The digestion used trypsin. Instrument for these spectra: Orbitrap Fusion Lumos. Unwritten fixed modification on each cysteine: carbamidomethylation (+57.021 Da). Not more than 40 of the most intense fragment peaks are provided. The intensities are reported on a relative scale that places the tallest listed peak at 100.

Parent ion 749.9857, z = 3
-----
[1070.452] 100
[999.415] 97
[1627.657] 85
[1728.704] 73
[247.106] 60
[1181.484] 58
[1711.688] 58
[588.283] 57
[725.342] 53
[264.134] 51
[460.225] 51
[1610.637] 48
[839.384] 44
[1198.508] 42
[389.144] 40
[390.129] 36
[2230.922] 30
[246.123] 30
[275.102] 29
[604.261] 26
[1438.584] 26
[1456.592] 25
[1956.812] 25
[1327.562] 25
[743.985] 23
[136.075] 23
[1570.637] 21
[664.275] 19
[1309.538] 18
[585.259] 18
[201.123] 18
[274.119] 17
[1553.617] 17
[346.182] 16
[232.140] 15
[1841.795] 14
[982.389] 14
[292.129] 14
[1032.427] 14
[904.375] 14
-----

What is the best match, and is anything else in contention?
QYDLTGNEEQACNHQNNGR
How sure: 0.99
Close rivals: none found

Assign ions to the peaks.
| m/z | ion |
|---|---|
| 1070.452 | y(9) |
| 999.415 | y(8) |
| 1627.657 | y(14) |
| 1728.704 | y(15) |
| 1181.484 | y(10)-NH3 |
| 1711.688 | y(15)-NH3 |
| 588.283 | y(5) |
| 725.342 | y(6) |
| 264.134 | a(2) |
| 460.225 | y(4) |
| 1610.637 | y(14)-NH3 |
| 839.384 | y(7) |
| 1198.508 | y(10) |
| 389.144 | b(3)-H2O |
| 390.129 | b(3)-NH3 |
| 275.102 | b(2)-NH3 |
| 604.261 | b(5)-NH3 |
| 1438.584 | y(12)-H2O |
| 1456.592 | y(12) |
| 1956.812 | y(17) |
| 1327.562 | y(11) |
| 743.985 | parent-H2O+++ |
| 136.075 | imm Y |
| 1570.637 | y(13) |
| 664.275 | y(11)++ |
| 1309.538 | y(11)-H2O |
| 274.119 | b(2)-H2O |
| 1553.617 | y(13)-NH3 |
| 346.182 | y(3) |
| 232.140 | y(2) |
| 1841.795 | y(16) |
| 982.389 | y(8)-NH3 |
| 292.129 | b(2) |
| 1032.427 | b(9)-H2O |

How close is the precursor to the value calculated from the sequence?
The error is -0.3 ppm, given a calculated m/z of 749.9859.

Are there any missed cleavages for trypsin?
Missed cleavages: none.

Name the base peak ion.
m/z 1070.452: y(9), the last 9 residues (ACNHQNNGR), charge 1+.

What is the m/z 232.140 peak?
m/z 232.140 represents y(2), namely the last 2 residues (GR), charge 1+.